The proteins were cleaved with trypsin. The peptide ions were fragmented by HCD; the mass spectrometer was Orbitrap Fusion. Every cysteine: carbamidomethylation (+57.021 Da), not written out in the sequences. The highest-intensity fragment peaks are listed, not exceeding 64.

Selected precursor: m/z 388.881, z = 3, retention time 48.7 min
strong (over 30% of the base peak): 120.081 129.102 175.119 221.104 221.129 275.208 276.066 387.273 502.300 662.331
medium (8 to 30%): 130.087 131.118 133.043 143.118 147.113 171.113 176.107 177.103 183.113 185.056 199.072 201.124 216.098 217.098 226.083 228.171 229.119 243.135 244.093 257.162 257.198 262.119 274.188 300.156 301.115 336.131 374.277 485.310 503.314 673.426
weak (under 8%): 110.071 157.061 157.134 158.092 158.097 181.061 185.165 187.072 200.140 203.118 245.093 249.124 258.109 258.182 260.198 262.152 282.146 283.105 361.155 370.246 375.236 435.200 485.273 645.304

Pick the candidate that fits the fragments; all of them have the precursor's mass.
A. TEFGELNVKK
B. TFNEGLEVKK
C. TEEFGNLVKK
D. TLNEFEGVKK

Answer: B, TFNEGLEVKK. Matched b and y ion counts: 3 for A, 5 for B, 3 for C and 3 for D.

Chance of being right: 0.99
Peak annotations: y1 (147.113), y2 (275.208), y3 (374.277), y6 (673.426), b2 (249.124), y1-H2O (129.102), y1-NH3 (130.087), y2-H2O (257.198), y2-NH3 (258.182), y4-H2O (485.310), a2 (221.129), int EGL-H2O (282.146), int NEG-H2O (283.105), int EGL (300.156), int NEG (301.115), imm F (120.081)